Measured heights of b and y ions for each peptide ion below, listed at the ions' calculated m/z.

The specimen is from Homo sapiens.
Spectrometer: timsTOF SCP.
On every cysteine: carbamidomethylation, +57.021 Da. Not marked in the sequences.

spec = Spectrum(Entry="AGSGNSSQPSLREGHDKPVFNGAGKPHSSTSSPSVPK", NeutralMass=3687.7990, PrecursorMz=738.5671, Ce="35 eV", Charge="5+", mass_to_charge=[892.95,762.39,991.01,605.81,733.88,387.16,244.17,561.23,986.45], relInt=[999,810,764,726,628,575,477,477,416], ion=["y18(2+)","y16(2+)","y20(2+)","y12(2+)","y15(2+)","b5","y2","b7","b11"])

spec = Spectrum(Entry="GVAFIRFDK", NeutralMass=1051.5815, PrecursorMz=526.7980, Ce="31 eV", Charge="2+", mass_to_charge=[565.31,825.46,896.50,678.39,409.21,488.29,228.13,644.39,791.46,262.14,906.48,375.20], relInt=[999,721,651,572,423,390,386,328,319,311,203,37], ion=["y4","y6","y7","y5","y3","b5","b3","b6","b7","y2","b8","b4"])

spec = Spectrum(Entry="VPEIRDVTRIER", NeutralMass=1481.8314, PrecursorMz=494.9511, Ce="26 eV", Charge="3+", mass_to_charge=[387.24,590.35,579.34,654.87,692.39,643.86,417.25,326.17,337.70,809.45,710.38,573.35], relInt=[999,335,301,292,287,281,272,238,221,190,136,131], ion=["y6(2+)","b10(2+)","y9(2+)","b11(2+)","y11(2+)","y10(2+)","y3","b3","y5(2+)","b7","b6","y4"])

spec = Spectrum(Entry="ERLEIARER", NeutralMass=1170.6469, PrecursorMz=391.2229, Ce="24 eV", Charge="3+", mass_to_charge=[387.22,528.28,434.75,286.15,304.16,399.24,443.76,499.27,531.30,712.40,644.38,641.36,460.26,322.70], relInt=[999,817,663,653,600,596,543,495,471,293,120,115,53,43], ion=["y6(2+)","b4","b7(2+)","b2","y2","b3","y7(2+)","b8(2+)","y4","b6","y5","b5","y3","y5(2+)"])

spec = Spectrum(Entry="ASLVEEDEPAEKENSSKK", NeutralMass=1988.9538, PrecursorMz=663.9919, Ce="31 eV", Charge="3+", mass_to_charge=[859.91,810.37,745.85,371.23,681.33,714.33,916.45,272.16,1020.53,820.45], relInt=[999,962,755,696,637,481,466,422,252,207], ion=["y15(2+)","y14(2+)","y13(2+)","b4","y12(2+)","b13(2+)","y16(2+)","b3","y9","y7"])

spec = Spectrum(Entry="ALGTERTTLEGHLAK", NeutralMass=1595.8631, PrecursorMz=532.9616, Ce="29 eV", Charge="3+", mass_to_charge=[706.88,633.83,678.37,563.32,628.34,729.39,1129.58,763.42,767.44,468.29,525.31,331.23,654.36], relInt=[999,889,825,748,728,658,658,625,606,599,509,193,58], ion=["y13(2+)","b12(2+)","y12(2+)","y10(2+)","b6","b7","b11","y14(2+)","y7","y4","y5","y3","y6"])

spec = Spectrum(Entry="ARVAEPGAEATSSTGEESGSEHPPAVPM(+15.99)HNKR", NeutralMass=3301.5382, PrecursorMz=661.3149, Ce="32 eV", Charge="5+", mass_to_charge=[581.81,786.89,527.27,527.29,798.40,701.35,681.37,987.96,752.40], relInt=[999,871,648,554,520,432,331,331,67], ion=["y10(2+)","y14(2+)","b11(2+)","b5","y6","y5","b7","y18(2+)","b8"])

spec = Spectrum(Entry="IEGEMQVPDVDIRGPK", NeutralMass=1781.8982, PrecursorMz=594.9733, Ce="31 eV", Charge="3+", mass_to_charge=[548.31,996.55,818.90,498.78,612.34,450.25,570.37,835.41,742.38,770.89,560.24,784.47,899.49,300.16,685.40,457.29,677.86,429.20,688.30,1223.67,301.19,1095.62], relInt=[999,987,886,820,636,606,571,571,547,541,535,523,518,511,399,392,309,285,280,250,244,166], ion=["y10(2+)","y9","b15(2+)","y9(2+)","y11(2+)","y8(2+)","y5","y15(2+)","y13(2+)","y14(2+)","b5","y7","y8","b3","y6","y4","y12(2+)","b4","b6","y11","y3","y10"])

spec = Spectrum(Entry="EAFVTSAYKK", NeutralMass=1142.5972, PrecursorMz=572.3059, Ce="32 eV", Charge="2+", mass_to_charge=[275.21,348.16,596.34,943.52,438.27,706.34,796.46,697.39], relInt=[999,884,784,722,684,607,599,423], ion=["y2","b3","y5","y8","y3","b7","y7","y6"])

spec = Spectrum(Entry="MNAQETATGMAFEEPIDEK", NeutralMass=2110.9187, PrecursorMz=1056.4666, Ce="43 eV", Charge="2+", mass_to_charge=[601.32,317.13,574.23,746.31,675.28,904.38,276.16,847.36,730.36,1265.57,1035.42,445.19,504.27,1253.53,1106.46,1366.62,391.18,1006.47,1077.51,859.40], relInt=[999,809,686,674,638,638,607,515,509,472,417,398,392,374,362,325,294,288,282,55], ion=["y5","b3","b5","b7","b6","b9","y2","b8","y6","y11","b10","b4","y4","b12","b11","y12","y3","y8","y9","y7"])

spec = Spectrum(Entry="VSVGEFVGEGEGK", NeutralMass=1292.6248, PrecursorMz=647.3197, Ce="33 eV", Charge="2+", mass_to_charge=[576.26,1008.46,390.20,822.40,343.20,286.18,675.33,619.31,1194.56,951.44,472.24,961.46,1107.53,519.24], relInt=[999,887,794,714,645,509,496,459,434,372,354,348,279,174], ion=["y6","y10","y4","y8","b4","b3","y7","b6","y12","y9","b5","b10","y11","y5"])

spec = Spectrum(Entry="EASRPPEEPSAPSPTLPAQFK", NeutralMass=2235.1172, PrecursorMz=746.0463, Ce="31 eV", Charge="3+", mass_to_charge=[578.82,543.30,668.31,767.36,624.80,670.86,448.71,703.41,576.27,1085.60,497.24,444.22,540.75,901.51,1018.53,1080.50,294.18,451.26,735.39,896.96,804.46,1151.53,590.33,896.41,767.37,494.78,988.55], relInt=[999,945,547,425,409,406,376,371,366,352,349,268,268,265,265,260,246,241,241,235,211,184,171,168,165,162,135], ion=["y11(2+)","y10(2+)","b13(2+)","b15(2+)","b12(2+)","y13(2+)","b8(2+)","y6","b11(2+)","y10","b9(2+)","b4","b10(2+)","y8","y19(2+)","b10","y2","y8(2+)","y14(2+)","y17(2+)","y7","b11","y5","b8","b7","y9(2+)","y9"])

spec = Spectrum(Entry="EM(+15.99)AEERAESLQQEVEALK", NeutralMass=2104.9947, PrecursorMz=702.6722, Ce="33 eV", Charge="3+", mass_to_charge=[477.16,816.45,472.76,581.76,944.50,277.09,280.18,525.21,672.85,481.70,529.30,408.73,331.23,750.90,879.95,1162.50,348.12,645.79,923.91,688.39,572.81,815.43,1049.42,460.28,709.81,559.34,988.98,915.47,1057.59,962.39,417.18], relInt=[999,962,896,779,774,761,737,725,707,670,664,639,621,621,621,621,609,603,585,579,573,566,530,518,512,493,481,457,445,238,201], ion=["b4","y7","y8(2+)","b10(2+)","y8","b2","y5(2+)","b9(2+)","y12(2+)","b8(2+)","y9(2+)","y7(2+)","y3","y13(2+)","y15(2+)","b10","b3","b11(2+)","b16(2+)","y6","y10(2+)","y14(2+)","b9","y4","b12(2+)","y5","y17(2+)","y16(2+)","y9","b8","b7(2+)"])

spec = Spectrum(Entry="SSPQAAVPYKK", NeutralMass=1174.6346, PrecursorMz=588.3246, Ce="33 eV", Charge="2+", mass_to_charge=[535.32,275.21,776.47,438.27,641.33,471.22,1001.58,904.53,634.39,705.43,542.26], relInt=[999,755,646,579,548,432,372,353,347,347,311], ion=["y4","y2","y7","y3","b7","b5","y9","y8","y5","y6","b6"])